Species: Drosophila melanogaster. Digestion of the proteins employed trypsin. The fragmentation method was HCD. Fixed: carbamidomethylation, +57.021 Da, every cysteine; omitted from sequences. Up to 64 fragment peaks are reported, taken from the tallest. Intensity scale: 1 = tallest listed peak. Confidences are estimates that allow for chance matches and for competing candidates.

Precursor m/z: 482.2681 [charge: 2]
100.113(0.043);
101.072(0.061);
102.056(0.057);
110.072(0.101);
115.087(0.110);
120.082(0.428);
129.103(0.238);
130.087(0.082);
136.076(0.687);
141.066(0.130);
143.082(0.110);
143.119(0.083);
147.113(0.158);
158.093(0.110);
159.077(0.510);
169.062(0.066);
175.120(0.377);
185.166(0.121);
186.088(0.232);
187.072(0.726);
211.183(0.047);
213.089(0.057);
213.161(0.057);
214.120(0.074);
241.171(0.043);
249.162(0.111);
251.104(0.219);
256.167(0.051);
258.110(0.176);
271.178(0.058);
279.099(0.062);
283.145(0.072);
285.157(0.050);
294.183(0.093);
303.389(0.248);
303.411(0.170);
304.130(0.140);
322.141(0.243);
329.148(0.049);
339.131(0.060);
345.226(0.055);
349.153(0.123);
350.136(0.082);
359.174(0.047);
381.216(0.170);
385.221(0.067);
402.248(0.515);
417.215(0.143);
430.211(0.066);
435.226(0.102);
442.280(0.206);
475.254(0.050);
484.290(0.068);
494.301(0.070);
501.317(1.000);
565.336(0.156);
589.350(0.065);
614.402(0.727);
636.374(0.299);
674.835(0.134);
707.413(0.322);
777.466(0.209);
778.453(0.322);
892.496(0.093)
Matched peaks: y1+ +R = 175.120, y3+ +GL = 345.226, y4+ +G = 402.248, y5+ +V = 501.317, y6+ +I = 614.402, y7+ +Y = 777.466, y8+ +N[Deamidated] = 892.496, b2+ +AN[Deamidated] = 187.072, b3+ +Y = 350.136, y1-NH3+ = 158.093, y2-NH3+ = 271.178, y4-NH3+ = 385.221, y5-NH3+ = 484.290, b2-H2O+ = 169.062, a2+ = 159.077, a3+ = 322.141, IV-CO internal = 185.166, IV internal = 213.161, VGG internal = 214.120, N[Deamidated]Y-CO internal = 251.104, N[Deamidated]Y internal = 279.099, imm Y = 136.076
ID: AN[Deamidated]YIVGGLR
Probability: 98%
Other candidates: none in contention
Mods: deamidation on N2
Molecular formula: C43H70N12O13
Precursor error: +3.2 ppm
Backbone bonds with an ion: 7 of 8
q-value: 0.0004
Residues the ladder does not order: G7-L8